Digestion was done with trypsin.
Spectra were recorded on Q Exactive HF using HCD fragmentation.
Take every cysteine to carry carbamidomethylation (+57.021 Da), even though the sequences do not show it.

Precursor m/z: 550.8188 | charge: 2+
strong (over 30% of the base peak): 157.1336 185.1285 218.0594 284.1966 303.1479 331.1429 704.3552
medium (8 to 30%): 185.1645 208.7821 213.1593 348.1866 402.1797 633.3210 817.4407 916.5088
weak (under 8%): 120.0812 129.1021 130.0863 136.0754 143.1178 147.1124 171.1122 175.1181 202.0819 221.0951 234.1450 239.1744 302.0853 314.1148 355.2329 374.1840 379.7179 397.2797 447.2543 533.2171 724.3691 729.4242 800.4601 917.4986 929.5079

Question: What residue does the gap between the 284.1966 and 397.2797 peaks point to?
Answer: The gap comes to 113.0831. The residue that fits is leucine or isoleucine (L/I), residue mass 113.0841.

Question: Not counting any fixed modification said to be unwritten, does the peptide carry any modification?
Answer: No, there is none to report.

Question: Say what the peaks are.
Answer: y1 at 147.1124, y2 at 234.1450, y3 at 348.1866, y4 at 447.2543, y6 at 633.3210, y7 at 704.3552, y8 at 817.4407, y9 at 916.5088, b2 at 185.1285, b3 at 284.1966, b4 at 397.2797, y1-H2O at 129.1021, y1-NH3 at 130.0863, a2 at 157.1336, IV-CO internal at 185.1645, NS internal at 202.0819, IV internal at 213.1593

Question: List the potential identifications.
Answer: AIVIAGEVNSK [secure]